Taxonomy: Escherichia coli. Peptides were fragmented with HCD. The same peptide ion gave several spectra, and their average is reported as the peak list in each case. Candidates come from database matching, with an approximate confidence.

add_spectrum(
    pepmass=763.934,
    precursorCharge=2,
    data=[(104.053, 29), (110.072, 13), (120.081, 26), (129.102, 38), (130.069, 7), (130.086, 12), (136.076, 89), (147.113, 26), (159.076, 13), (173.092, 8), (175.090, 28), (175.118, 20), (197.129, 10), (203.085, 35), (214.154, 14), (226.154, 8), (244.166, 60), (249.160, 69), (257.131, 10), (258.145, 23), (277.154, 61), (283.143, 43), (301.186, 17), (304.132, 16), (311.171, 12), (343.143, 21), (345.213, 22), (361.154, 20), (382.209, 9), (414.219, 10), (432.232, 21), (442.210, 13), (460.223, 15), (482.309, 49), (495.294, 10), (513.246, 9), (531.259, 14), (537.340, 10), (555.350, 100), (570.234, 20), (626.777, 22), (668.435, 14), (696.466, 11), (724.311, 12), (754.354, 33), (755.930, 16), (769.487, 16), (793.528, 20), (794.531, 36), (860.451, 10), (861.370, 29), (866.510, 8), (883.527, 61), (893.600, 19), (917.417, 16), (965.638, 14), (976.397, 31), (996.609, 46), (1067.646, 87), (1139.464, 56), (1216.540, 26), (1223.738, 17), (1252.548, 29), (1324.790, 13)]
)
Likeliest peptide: MATGVAINTLPLTPK
Match probability: 99%
Modified residues: none | Calculated mass: 1525.8538 Da | Backbone bonds with an ion: 12 of 14 | From protein: Putative xanthine dehydrogenase molybdenum-binding subunit XdhA (xdhA, Q46799) | Location: 726-740 | Organism: Escherichia coli | Order not shown by the fragments: M1-A2, P11-L12
Assigned peaks: y5 = 555.350, y10 = 1067.646, y8 = 883.527, y2 = 244.166, y9 = 996.609, y1-H2O = 129.102, b2 = 203.085, Imm-M = 104.053, a2 = 175.090, y1 = 147.113, internal TGV = 258.145, y3 = 345.213, a5 = 432.232, b4-H2O = 343.143, b4 = 361.154, y12 = 1223.738, y7 = 769.487, b3 = 304.132, b5 = 460.223, y6 = 668.435, b6 = 531.259, internal TG = 159.076, y13 = 1324.790, b5-H2O = 442.210, y1-NH3 = 130.086, y5-H2O = 537.340, b6-H2O = 513.246, y2-H2O = 226.154, internal AT = 173.092